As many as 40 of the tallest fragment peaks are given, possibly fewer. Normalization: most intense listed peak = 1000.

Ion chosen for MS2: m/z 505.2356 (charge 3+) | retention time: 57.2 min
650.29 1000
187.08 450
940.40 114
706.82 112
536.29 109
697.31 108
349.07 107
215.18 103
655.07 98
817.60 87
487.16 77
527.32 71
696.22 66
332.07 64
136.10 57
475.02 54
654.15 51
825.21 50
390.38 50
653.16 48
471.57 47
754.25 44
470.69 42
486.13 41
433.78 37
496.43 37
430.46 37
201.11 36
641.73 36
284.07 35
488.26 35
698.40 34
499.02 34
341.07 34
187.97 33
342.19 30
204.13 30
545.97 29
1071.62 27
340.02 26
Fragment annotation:
204.13,y2
655.07,y5
754.25,y6
825.21,y7
940.40,y8
470.69,y8^2
1071.62,y9
536.29,y9^2
650.29,y10^2
706.82,y11^2
215.18,b2
187.08,a2
Call: TLC(+125.05)MDAVQHWGK
Reliability: 0.99
Modified residues: N-ethylmaleimide on C3
Precursor mass error: -0.3 ppm
Bonds covered: 8 of 11
Protein: Sucrase-isomaltase, intestinal (Mgam, A0A571BF69)
Position in protein: 541-552
Protein's organism: Mus musculus
Stretches of unproven order: Q8-W10, G11-K12

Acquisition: Peptides were produced with trypsin as the protease. Instrument = Orbitrap Fusion Lumos; fragmentation = HCD. Fragment tolerance: 0.5 m/z.